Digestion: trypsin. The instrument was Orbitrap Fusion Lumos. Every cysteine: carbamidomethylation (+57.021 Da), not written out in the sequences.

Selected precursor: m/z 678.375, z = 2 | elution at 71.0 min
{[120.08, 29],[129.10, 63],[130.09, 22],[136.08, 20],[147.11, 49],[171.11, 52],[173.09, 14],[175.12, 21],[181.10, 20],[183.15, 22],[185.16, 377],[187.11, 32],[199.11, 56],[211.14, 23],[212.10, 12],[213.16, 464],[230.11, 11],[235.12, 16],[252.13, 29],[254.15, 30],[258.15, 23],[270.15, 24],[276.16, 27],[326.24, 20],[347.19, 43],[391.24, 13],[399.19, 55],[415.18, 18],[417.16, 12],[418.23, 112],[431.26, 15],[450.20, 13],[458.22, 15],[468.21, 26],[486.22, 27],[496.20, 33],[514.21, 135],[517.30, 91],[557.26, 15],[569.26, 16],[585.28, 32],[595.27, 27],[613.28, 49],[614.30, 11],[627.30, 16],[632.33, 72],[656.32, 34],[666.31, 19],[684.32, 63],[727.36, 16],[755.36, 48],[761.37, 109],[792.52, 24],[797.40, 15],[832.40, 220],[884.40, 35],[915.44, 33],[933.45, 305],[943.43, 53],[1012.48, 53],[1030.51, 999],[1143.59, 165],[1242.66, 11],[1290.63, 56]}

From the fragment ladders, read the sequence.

The neutral mass calculated from the precursor m/z 678.375 and charge 2+ is 1354.735 Da.

Starting from water plus a proton (19.018), the y series reads from the C-terminus:
y1 147.11: +128.09 = K
y2 276.16: +129.05 = E
y3 347.19: +71.03 = A
y4 418.23: +71.04 = A
y5 517.30: +99.07 = V
y6 632.33: +115.03 = D
y7 761.37: +129.04 = E
y8 832.40: +71.03 = A
y9 933.45: +101.05 = T
y10 1030.51: +97.06 = P
y11 1143.59: +113.08 = L/I
y12 1242.66: +99.07 = V
Between the last y ion and the whole peptide (MH+): 113.08 = L/I

From the N-terminus, the b series, with one proton (1.007) as its origin:
b2 213.16: +212.15 = possibly L/I + V (order not shown)
b3 326.24: +113.08 = L/I

The assignment is IVLPTAEDVAAEK, and calculation gives its mass as 1354.734 Da. Telling L from I takes more than these masses.

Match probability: 0.99
Peak assignments: y1-18 at 129.10, y1-17 at 130.09, y1 at 147.11, internal VA at 171.11, internal TA at 173.09, internal PT-18 at 181.10, internal LP-28 at 183.15, a2 at 185.16, internal PT at 199.11, internal LP at 211.14, b2 at 213.16, internal PTA-18 at 252.13, y2-18 at 258.15, internal PTA at 270.15, y2 at 276.16, b3 at 326.24, y3 at 347.19, internal PTAE at 399.19, internal AEDV at 415.18, internal TAED at 417.16, y4 at 418.23, y9-18^2 at 458.22, internal PTAED at 514.21, y5 at 517.30, internal PTAEDV at 613.28, y6 at 632.33, y7 at 761.37, y8 at 832.40, y9-18 at 915.44, y9 at 933.45, y10 at 1030.51, y11 at 1143.59, y12 at 1242.66